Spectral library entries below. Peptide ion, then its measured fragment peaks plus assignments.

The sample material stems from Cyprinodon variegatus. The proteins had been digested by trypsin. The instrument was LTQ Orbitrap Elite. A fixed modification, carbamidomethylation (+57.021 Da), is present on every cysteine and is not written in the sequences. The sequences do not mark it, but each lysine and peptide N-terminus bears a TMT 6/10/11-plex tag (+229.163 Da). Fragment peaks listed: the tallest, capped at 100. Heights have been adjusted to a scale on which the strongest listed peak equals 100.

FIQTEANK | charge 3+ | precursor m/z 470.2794
101.071   2% = Q immonium; 102.055   14% = E immonium; 104.053   2%; 110.072   4%;
136.076   74%; 155.082   3%; 157.125   4%; 168.066   2%;
173.150   3%; 175.119   2%; 176.160   2%; 183.076   2%;
185.092   2%; 186.153   2%; 193.142   3%; 202.086   3%;
203.103   9%; 216.144   2%; 228.163   5%; 230.082   3%;
230.170   76% = tag ion; 231.098   4%; 237.124   2%; 247.108   3%;
248.180   3%; 251.248   46%; 255.248   65%; 255.261   38%;
257.255   17%; 257.268   21%; 261.269   20%; 279.134   2%;
313.243   4%; 329.238   2%; 330.270   20%; 344.160   2%;
348.155   1%; 351.213   4%; 356.286   24%; 369.224   2%;
376.276   36% = y1; 381.188   2%; 383.297   5%; 386.259   3%;
392.813   1%; 412.276   10%; 424.249   2%; 427.323   83%;
429.089   10%; 429.303   3%; 438.235   1%; 444.501   3%;
445.770   39%; 454.337   1%; 455.318   100%; 456.265   2%;
473.293   9% = y2-NH3; 489.314   1%; 490.318   40% = b2; 490.392   2%;
501.288   3%; 505.318   3%; 544.329   3% = y3-NH3; 550.340   2%;
561.356   39% = y3; 572.322   2%; 576.368   2%; 580.873   1%;
587.270   2%; 589.326   1%; 590.386   31% = a3; 595.377   1%;
618.381   42% = b3; 635.557   1%; 637.246   6%; 651.373   2%;
659.166   1%; 672.389   5% = y4-H2O; 675.405   2%; 690.399   10% = y4;
691.441   6%; 701.418   13% = b4-H2O; 709.495   1%; 719.431   8% = b4;
772.363   1%; 774.425   2% = y5-NH3; 785.433   4%; 786.423   2%;
791.443   4% = y5; 794.092   2%; 802.465   4%; 804.189   2%;
1124.906   2%; 1169.008   2%; 1255.419   2%; 1316.495   2%;
1330.801   11%; 1332.924   2%; 1337.201   2%; 1340.644   2%
Assignment confidence: 0.99